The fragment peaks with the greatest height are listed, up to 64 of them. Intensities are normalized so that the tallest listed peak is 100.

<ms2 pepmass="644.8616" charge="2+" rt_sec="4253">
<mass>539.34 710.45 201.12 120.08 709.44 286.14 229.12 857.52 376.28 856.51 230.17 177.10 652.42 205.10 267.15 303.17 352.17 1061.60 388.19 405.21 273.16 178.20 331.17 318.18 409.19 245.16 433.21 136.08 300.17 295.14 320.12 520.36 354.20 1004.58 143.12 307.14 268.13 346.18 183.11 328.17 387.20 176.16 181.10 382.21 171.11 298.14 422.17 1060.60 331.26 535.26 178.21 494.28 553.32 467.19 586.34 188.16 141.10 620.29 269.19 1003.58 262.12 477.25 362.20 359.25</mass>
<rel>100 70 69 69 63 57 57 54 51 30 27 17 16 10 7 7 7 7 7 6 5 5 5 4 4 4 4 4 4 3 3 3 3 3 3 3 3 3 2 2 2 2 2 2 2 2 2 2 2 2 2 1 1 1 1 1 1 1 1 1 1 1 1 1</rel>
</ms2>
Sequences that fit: {"DLGFFGIYK(+229.16)": "almost certain, 99%"}
Modified residues: a TMT 6/10/11-plex tag on K9
Elemental formula: C61[13C]4H94N11[15N]O15
Calculated monoisotopic mass: 1287.7066 Da
Error: +1.6 ppm
Intensity explained: 74%
Bond coverage: 7 of 8
Observed mass: 1287.709 Da
Order not shown by the fragments: D1-L2
Assignments:
120.08 → imm(F)
136.08 → imm(Y)
143.12 → internal LG-CO
171.11 → internal LG
177.10 → internal GF-CO
201.12 → a2
205.10 → internal GF
229.12 → b2
230.17 → cleaved tag
267.15 → internal FF-CO
268.13 → b3-H2O
286.14 → b3
295.14 → internal FF
318.18 → internal LGF
352.17 → internal GFF
359.25 → y1-NH3
376.28 → y1
405.21 → a4
409.19 → internal GFFG
433.21 → b4
539.34 → y2
652.42 → y3
709.44 → y4
856.51 → y5
1003.58 → y6
1060.60 → y7

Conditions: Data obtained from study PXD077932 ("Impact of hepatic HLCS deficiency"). The origin of the sample is Mus musculus. Conditions of this sample: run type: fraction series; material: liver; genotype: Hlcs floxed; time: 24 h fasted; tmt mix: eGFP-injected control and iCre-injected Hlcs liver knockout; fraction: 8. Proteins were digested with trypsin. Spectra from Orbitrap Fusion Lumos, fragmentation method HCD.